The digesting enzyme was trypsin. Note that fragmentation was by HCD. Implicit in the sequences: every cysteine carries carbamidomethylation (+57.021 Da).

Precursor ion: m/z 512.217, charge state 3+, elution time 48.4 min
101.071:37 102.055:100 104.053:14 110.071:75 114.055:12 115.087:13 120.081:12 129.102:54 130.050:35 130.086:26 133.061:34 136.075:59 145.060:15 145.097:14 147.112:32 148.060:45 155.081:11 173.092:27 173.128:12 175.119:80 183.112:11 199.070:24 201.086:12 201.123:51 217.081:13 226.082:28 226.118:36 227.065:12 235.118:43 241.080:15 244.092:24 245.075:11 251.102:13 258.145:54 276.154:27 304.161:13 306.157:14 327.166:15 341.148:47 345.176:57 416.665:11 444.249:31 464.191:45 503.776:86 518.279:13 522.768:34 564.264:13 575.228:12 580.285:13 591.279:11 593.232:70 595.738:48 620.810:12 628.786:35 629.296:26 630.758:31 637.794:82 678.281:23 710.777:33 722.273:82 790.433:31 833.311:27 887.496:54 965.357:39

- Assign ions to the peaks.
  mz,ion
175.119,y1
304.161,y2
464.191,y3
593.232,y4
722.273,y5
965.357,y7
595.738,y9²⁺
145.060,b2
258.145,b3
345.176,b4
575.228,y4-H2O
833.311,y6-NH3
416.665,y6-H2O²⁺
327.166,b4-H2O
101.071,imm Q
102.055,imm E

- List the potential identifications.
  SGLSPQDQEECER (prob. 99%)

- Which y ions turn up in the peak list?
  y1, y2, y3, y4, y5, y7 and y9.

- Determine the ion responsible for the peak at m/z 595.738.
  m/z 595.738 is assigned as y9²⁺, that is, the last 9 residues (PQDQEECER), charge 2+.

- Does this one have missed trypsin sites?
  No, none.